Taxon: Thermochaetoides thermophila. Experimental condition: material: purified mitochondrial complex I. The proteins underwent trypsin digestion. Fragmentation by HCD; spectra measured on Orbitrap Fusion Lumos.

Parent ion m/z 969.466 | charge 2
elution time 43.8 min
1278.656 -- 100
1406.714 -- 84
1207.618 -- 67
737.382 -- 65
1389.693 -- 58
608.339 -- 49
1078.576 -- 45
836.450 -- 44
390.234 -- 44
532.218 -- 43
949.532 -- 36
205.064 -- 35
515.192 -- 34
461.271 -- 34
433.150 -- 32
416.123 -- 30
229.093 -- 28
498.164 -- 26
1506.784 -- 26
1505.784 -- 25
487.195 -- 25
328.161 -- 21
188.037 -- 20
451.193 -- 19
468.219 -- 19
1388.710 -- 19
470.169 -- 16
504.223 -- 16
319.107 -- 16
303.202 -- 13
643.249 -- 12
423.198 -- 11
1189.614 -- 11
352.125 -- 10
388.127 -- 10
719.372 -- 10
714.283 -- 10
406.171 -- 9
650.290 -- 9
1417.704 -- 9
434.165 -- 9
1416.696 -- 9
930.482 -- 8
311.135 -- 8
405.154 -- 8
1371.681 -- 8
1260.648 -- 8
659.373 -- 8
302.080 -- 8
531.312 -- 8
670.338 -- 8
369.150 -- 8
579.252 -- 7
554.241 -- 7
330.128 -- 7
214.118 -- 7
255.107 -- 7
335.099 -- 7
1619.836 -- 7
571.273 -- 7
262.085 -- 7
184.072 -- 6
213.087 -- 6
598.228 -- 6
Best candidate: GM[Oxidation]NNVQAEELVEFASGVK (confidence 0.99)
Mods: oxidation on M2
Monoisotopic mass: 1936.9200 Da
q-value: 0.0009
Measured neutral mass: 1936.917 Da
Specificity: one end was not made by the enzyme
Order not shown by the fragments: G1-M2, G16-K18
What each peak is: 205.064: b2 | 214.118: internal-NV | 229.093: internal-NN | 255.107: b3-64 | 262.085: internal-M[Oxidation]N | 302.080: b3-17 | 303.202: y3 | 319.107: b3 | 328.161: internal-NNV | 330.128: internal-AEE | 369.150: b4-64 | 390.234: y4 | 405.154: a4 | 416.123: b4-17 | 433.150: b4 | 461.271: y5 | 468.219: b5-64 | 504.223: a5 | 515.192: b5-17 | 532.218: b5 | 608.339: y6 | 643.249: b6-17 | 714.283: b7-17 | 719.372: y7-18 | 737.382: y7 | 836.450: y8 | 949.532: y9 | 1078.576: y10 | 1189.614: y11-18 | 1207.618: y11 | 1260.648: y12-18 | 1278.656: y12 | 1388.710: y13-18 | 1389.693: y13-17 | 1406.714: y13 | 1505.784: y14 | 1506.784: y14 M+1 | 1619.836: y15